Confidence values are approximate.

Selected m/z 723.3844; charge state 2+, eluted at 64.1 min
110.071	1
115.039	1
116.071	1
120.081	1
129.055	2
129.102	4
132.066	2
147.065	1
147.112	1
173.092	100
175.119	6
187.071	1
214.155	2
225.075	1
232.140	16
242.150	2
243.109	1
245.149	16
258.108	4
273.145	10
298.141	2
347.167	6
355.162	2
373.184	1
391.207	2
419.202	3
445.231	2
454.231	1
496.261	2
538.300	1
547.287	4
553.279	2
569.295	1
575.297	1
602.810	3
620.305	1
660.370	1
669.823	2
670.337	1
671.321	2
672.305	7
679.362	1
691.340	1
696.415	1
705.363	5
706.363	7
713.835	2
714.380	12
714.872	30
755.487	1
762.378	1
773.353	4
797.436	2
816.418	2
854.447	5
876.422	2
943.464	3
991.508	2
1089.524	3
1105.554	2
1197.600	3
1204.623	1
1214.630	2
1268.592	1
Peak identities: 175.119 [y1 +R]; 232.140 [y2 +G]; 347.167 [y3 +N[Deamidated]]; 547.287 [y5 +TV]; 660.370 [y6 +L]; 797.436 [y7 +H]; 854.447 [y8 +G]; 991.508 [y9 +H]; 496.261 [y9(2+)]; 1105.554 [y10 +N]; 553.279 [y10(2+)]; 1204.623 [y11 +V]; 602.810 [y11(2+)]; 242.150 [b2 +QL]; 1214.630 [b11]; 575.297 [b5-NH3]; 1197.600 [b11-NH3]; 214.155 [a2]; 714.380 [prec-H2O(2+)]; 714.872 [prec-NH3(2+)]; 445.231 [internal HGHL]; 110.071 [H immonium]
Best hit: QLVNHGHLTVN[Deamidated]GR
P(correct): 0.99
Other possibilities: none close
Modifications: deamidation on N11
Elemental formula: C61H100N22O19
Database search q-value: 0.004
Measured neutral mass: 1444.754 Da
Order not shown by the fragments: Q1-L2, T9-V10

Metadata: Protease for the digest: trypsin. The peptide ions were fragmented by HCD; the mass spectrometer was Q Exactive.